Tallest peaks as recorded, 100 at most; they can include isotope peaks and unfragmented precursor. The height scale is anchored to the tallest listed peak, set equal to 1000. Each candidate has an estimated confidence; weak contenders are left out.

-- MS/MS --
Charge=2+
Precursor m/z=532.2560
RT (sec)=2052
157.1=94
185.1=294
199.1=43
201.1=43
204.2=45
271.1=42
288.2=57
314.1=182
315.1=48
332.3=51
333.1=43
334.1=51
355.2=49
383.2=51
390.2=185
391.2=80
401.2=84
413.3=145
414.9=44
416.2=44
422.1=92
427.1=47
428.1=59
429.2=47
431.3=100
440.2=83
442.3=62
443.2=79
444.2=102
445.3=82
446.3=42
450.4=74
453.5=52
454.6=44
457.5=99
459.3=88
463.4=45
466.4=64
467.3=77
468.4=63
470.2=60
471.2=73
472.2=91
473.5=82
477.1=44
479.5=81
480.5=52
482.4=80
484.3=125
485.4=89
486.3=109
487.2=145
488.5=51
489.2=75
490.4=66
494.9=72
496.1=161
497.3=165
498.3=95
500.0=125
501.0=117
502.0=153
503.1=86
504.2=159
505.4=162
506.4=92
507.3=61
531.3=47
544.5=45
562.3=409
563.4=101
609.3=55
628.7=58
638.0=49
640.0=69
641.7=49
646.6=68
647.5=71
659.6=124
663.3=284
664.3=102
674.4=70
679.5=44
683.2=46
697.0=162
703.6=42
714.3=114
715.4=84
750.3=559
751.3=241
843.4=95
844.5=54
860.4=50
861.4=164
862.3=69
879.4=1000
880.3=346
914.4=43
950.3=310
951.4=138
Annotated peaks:
| m/z | ion |
|---|---|
| 204.2 | y2 +GK |
| 390.2 | y3 +W |
| 562.3 | y5 +GD |
| 663.3 | y6 +T |
| 750.3 | y7 +S |
| 879.4 | y8 +E |
| 440.2 | y8^2 |
| 950.3 | y9 +A |
| 185.1 | b2 +IA |
| 314.1 | b3 +E |
| 401.2 | b4 +S |
| 674.4 | b7 +TGD |
| 860.4 | b8 +W |
| 487.2 | y4-H2O |
| 861.4 | y8-H2O |
| 383.2 | b4-H2O |
| 157.1 | a2 |
| 563.4 | y5 13C |
| 664.3 | y6 13C |
| 751.3 | y7 13C |
| 880.3 | y8 13C |
| 951.4 | y9 13C |
Best candidate: IAESTGDWGK (99%)
Calculated monoisotopic mass: 1062.4982 Da | Share of listed intensity explained: 45% | Bonds covered: 7 of 9 | Taxon: Trypanosoma cruzi | Observed mass: 1062.497 Da

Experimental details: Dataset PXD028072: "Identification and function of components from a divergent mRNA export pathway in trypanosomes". organism=Trypanosoma cruzi Dm28c. Affinity-purified proteins were run into 4–12% NuPAGE gel, silver-stained, excised and digested in-gel with trypsin; peptides were analysed by nano LC-MS/MS on C18 with an Orbitrap (data-dependent CID). Experimental condition: strain: Dm28c; treatment: pull-down bait TcSub2. The digestion used trypsin. The experiment used LTQ Orbitrap XL ETD as its mass spectrometer. Low-resolution MS/MS; allow 0.5 m/z on fragment masses.